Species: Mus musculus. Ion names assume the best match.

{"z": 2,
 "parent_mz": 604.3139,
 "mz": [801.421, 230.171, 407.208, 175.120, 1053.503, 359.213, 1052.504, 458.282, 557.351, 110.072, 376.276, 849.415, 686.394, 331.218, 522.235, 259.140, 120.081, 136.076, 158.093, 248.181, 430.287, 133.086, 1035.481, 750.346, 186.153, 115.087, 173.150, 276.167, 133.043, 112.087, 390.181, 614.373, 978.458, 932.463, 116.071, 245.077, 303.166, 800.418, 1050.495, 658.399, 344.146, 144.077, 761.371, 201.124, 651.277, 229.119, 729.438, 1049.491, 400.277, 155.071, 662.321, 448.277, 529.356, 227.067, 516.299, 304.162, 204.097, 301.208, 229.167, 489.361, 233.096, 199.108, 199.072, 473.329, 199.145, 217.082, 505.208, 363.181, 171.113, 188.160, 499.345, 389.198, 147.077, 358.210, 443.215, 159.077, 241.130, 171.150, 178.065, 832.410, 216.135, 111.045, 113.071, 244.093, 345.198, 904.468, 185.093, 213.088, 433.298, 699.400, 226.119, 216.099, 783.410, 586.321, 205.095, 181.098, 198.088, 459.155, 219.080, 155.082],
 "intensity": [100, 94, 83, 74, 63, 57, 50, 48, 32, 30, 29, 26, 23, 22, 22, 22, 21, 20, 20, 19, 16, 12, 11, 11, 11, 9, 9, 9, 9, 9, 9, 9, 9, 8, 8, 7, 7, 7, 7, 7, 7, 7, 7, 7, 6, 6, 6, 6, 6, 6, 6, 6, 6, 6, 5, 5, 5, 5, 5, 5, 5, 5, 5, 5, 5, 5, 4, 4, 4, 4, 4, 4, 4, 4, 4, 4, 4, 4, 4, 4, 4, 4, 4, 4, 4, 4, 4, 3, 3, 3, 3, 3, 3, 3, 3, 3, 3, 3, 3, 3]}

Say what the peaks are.
112.087 = imm(R-NH3), 158.093 = y1-NH3, 171.150 = int VV-CO, 175.120 = y1, 199.145 = int VV, 201.124 = int VE-CO, 217.082 = int EN[Deamidated]-CO, 227.067 = int EN[Deamidated]-H2O, 229.119 = int VE, 230.171 = tag ion, 233.096 = int MT, 245.077 = int EN[Deamidated], 259.140 = y2-NH3, 276.167 = y2, 331.218 = a1, 344.146 = int VEN[Deamidated], 359.213 = b1, 389.198 = y3-H2O, 390.181 = y3-NH3, 407.208 = y3, 430.287 = a2, 443.215 = int VVEN[Deamidated], 458.282 = b2, 505.208 = y4-NH3, 522.235 = y4, 529.356 = a3, 557.351 = b3, 651.277 = y5, 658.399 = a4, 686.394 = b4, 750.346 = y6, 783.410 = b5-H2O, 801.421 = b5, 849.415 = y7, 904.468 = a6, 932.463 = b6

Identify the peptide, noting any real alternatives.
[TMT6plex]-Q[Deamidated]VVEN[Deamidated]MTR
Estimated probability: 99%

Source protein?
Lysosomal alpha-glucosidase (Gaa, P70699), residues 386 to 393.

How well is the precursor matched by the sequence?
The m/z should be 604.3131 in theory, so the error is +1.3 ppm.

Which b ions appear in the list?
b1, b2, b3, b4, b5 and b6.

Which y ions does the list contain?
y1, y2, y3, y4, y5, y6 and y7.